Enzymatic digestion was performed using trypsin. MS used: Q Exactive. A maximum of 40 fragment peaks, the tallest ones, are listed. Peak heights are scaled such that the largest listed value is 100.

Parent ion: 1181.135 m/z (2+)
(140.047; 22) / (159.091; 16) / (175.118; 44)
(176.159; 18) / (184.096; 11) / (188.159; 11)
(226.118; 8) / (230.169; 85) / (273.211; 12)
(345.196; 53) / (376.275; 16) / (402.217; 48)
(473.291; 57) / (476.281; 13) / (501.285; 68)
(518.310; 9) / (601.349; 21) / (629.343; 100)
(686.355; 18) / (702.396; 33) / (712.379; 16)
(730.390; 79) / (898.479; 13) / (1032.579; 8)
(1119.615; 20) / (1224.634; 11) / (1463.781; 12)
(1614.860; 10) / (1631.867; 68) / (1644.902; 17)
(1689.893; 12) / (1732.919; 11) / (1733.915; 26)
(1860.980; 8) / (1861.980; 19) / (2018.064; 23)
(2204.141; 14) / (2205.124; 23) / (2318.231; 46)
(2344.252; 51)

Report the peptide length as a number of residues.
Peptide length = 21 residues.

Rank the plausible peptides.
[+229.1629]-DGVQTPAGSTVSGSLWLTSIR
Assignment confidence: 99%

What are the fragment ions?
159.091: imm. W, 175.118: y1+, 226.118: int(PAG), 230.169: whole tag, 345.196: b1+, 402.217: b2+, 473.291: a3+, 476.281: y4+, 501.285: b3+, 601.349: a4+, 629.343: b4+, 702.396: a5+, 712.379: b5-H2O+, 730.390: b5+, 898.479: b7+, 1032.579: y9+, 1119.615: y10+, 1224.634: b11-H2O+, 1463.781: y14+, 1631.867: y16+, 1732.919: y17+, 1860.980: y18+

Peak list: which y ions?
y1, y4, y9, y10, y14, y16, y17 and y18.